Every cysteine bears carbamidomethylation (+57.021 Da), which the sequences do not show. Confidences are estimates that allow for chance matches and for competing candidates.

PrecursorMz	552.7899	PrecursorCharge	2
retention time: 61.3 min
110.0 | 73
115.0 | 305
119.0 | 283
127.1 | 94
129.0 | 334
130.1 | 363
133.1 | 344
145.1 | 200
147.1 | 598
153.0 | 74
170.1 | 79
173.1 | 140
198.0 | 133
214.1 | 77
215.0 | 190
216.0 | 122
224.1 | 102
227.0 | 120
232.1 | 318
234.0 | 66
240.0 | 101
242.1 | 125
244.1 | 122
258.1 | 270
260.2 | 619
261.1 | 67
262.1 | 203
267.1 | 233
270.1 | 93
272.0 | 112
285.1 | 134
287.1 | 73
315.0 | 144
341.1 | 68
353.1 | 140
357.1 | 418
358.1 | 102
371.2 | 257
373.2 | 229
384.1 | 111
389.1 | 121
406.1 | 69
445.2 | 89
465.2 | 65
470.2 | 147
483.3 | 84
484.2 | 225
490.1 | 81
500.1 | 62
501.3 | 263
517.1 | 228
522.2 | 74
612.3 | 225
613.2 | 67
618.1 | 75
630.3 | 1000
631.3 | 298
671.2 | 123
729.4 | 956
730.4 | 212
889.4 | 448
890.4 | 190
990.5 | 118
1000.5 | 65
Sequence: (carb)-ATCVEQILK [85%]
Chemical formula: C46H81N13O16S; Mass error: +0.7 ppm; Bond coverage: 8 of 8; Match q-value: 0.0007; Order not fixed by the main ion series: none
Ion assignments:
* 115.0 = b(1)
* 129.0 = y(1)-H2O
* 130.1 = y(1)-NH3
* 147.1 = y(1)
* 198.0 = b(2)-H2O
* 216.0 = b(2)
* 242.1 = y(2)-H2O
* 260.2 = y(2)
* 373.2 = y(3)
* 445.2 = y(7)^2+
* 501.3 = y(4)
* 612.3 = y(5)-H2O
* 613.2 = y(5)-H2O isotope
* 630.3 = y(5)
* 631.3 = y(5) isotope
* 729.4 = y(6)
* 730.4 = y(6) isotope
* 889.4 = y(7)
* 890.4 = y(7) isotope
* 990.5 = y(8)

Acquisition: Proteins were cut into peptides with trypsin. Fragmentation: HCD. Low-resolution MS/MS; allow 0.5 m/z on fragment masses.